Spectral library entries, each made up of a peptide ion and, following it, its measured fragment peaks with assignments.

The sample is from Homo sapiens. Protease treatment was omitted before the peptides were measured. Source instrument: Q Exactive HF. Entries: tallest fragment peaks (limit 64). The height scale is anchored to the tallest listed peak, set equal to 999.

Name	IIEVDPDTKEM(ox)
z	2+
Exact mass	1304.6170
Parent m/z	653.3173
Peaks
93.164 / 14, 101.108 / 12 immonium K, 102.056 / 12 immonium E, 110.072 / 49, 114.357 / 15, 120.081 / 64, 129.102 / 131, 136.076 / 27, 147.076 / 13, 158.754 / 13
159.077 / 29, 164.100 / 13, 166.061 / 13, 167.082 / 14, 177.086 / 14, 183.113 / 31, 185.093 / 18 int. DP-CO, 197.526 / 13, 199.181 / 707 a2, 201.124 / 80
208.789 / 13, 208.910 / 15, 211.108 / 31, 213.087 / 46 int. DP, 215.139 / 33 int. IE-CO, 219.112 / 15, 227.175 / 376 b2, 230.150 / 82 int. TK, 235.108 / 16, 242.703 / 13
243.134 / 126 int. IE, 277.085 / 22 y2-H2O, 314.134 / 58 int. PDT, 325.351 / 18, 326.135 / 36, 356.217 / 207 b3, 359.190 / 18 y3-CH4SO, 385.135 / 19, 423.190 / 86 y3, 426.173 / 20 y7(2+)
429.161 / 30 int. DPDT, 440.218 / 23, 442.230 / 139 int. PDTK, 456.502 / 20, 524.239 / 157 y4, 557.260 / 23, 571.271 / 109 int. PDTKE, 639.267 / 73 y5, 672.320 / 128 y6-CH4SO, 718.307 / 85 y6-H2O
736.318 / 999 y6, 785.369 / 43, 787.346 / 25 y7-CH4SO, 851.344 / 169 y7, 886.404 / 24, 896.413 / 32, 950.413 / 88 y8, 1015.451 / 89 y9-CH4SO, 1016.468 / 47, 1061.434 / 43
1079.453 / 191 y9
END
Probability: 0.99

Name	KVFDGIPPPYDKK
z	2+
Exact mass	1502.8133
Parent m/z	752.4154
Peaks
108.326 / 26, 112.734 / 23, 129.103 / 227 y1-H2O, 136.076 / 30 immonium Y, 139.588 / 24, 147.113 / 31 y1, 199.181 / 23, 227.175 / 105, 242.150 / 52, 255.020 / 25
275.208 / 54 y2, 276.136 / 28, 304.006 / 24, 345.178 / 158, 355.234 / 44, 405.212 / 42, 490.267 / 39 b4, 541.301 / 32, 570.255 / 29 int. PPPYD, 573.154 / 28
581.719 / 28, 632.377 / 68 a6, 642.359 / 35 b6-H2O, 660.372 / 238 b6, 698.351 / 45 int. PPPYDK, 747.405 / 64 y6, 826.445 / 43 y7-H2O, 844.458 / 827 y7, 1128.079 / 52, 1229.611 / 42 b11
1276.649 / 153 y11, 1503.822 / 999 p
END
Probability: 0.99

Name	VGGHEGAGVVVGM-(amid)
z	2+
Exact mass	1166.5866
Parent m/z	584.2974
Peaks
84.045 / 120 immonium E-H2O, 84.081 / 106, 86.097 / 405, 101.071 / 61, 102.056 / 111 immonium E, 104.053 / 115 immonium M, 110.072 / 91 immonium H, 113.071 / 54, 118.087 / 68, 120.081 / 90
129.102 / 171 a2, 136.076 / 92, 143.118 / 45, 150.059 / 255, 157.098 / 56 b2, 157.134 / 36, 159.077 / 98, 159.092 / 50, 161.075 / 41, 171.076 / 21
171.149 / 50, 175.086 / 22, 178.000 / 42, 182.082 / 60, 183.113 / 83, 184.170 / 40, 188.071 / 158, 199.071 / 82, 199.144 / 53, 203.082 / 44
205.097 / 77, 207.080 / 255, 221.092 / 57, 229.119 / 176, 306.147 / 113, 351.177 / 51 b4, 401.233 / 55, 458.254 / 65, 471.189 / 34, 475.282 / 64
480.221 / 77 b5, 526.293 / 61, 529.294 / 55, 537.245 / 25 b6, 540.247 / 25, 558.319 / 47, 576.299 / 22, 580.283 / 23 a7, 586.313 / 152, 608.280 / 130 b7
665.301 / 335 b8, 671.402 / 288, 699.398 / 113, 716.424 / 28, 736.374 / 300 a9, 763.387 / 71, 764.370 / 999 b9, 768.420 / 229, 835.445 / 81 a10, 845.430 / 26 b10-H2O
863.439 / 672 b10, 962.513 / 22 b11, 1020.559 / 35, 1168.730 / 48
END
Probability: 0.90